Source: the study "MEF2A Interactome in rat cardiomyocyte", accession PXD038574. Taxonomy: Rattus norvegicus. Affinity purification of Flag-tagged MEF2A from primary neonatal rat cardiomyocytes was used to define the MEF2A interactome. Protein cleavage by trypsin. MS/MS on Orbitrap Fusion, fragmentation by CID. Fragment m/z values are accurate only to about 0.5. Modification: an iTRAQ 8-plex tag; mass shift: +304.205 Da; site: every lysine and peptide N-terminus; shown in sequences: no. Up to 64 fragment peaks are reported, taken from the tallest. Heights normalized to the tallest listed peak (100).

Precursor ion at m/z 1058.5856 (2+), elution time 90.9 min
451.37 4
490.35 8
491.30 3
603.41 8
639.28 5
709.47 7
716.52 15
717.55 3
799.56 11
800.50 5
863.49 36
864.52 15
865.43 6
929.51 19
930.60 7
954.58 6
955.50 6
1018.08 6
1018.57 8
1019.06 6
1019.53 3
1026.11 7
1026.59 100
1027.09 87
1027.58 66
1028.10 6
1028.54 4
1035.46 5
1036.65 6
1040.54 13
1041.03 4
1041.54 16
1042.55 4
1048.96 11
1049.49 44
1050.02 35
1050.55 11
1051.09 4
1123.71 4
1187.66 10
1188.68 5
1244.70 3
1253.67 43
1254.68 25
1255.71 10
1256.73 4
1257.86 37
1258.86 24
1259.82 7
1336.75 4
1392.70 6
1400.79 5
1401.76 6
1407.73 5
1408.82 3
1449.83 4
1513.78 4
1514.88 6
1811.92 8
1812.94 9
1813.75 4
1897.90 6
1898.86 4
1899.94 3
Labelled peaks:
451.37  y1
490.35  b2
491.30  b2 M+1
603.41  b3
709.47  y4
716.52  b4
717.55  b4 M+1
863.49  b5
864.52  b5 M+1
929.51  y6
930.60  y6 M+1
1049.49  prec-H2O 2+
1187.66  b8
1188.68  b8 M+1
1244.70  b9
1253.67  y9
1254.68  y9 M+1
1400.79  y10
1407.73  b10
1408.82  b10 M+1
1513.78  y11
Candidates, best first:
  GQILM[+15.9949]PNIGYGSNK, probability 0.99
Modified residues: oxidation on M5
Theoretical neutral mass: 2115.1608 Da
Explained intensity: 32%
Cleavages seen: 8 of 13
Measured neutral mass: 2115.157 Da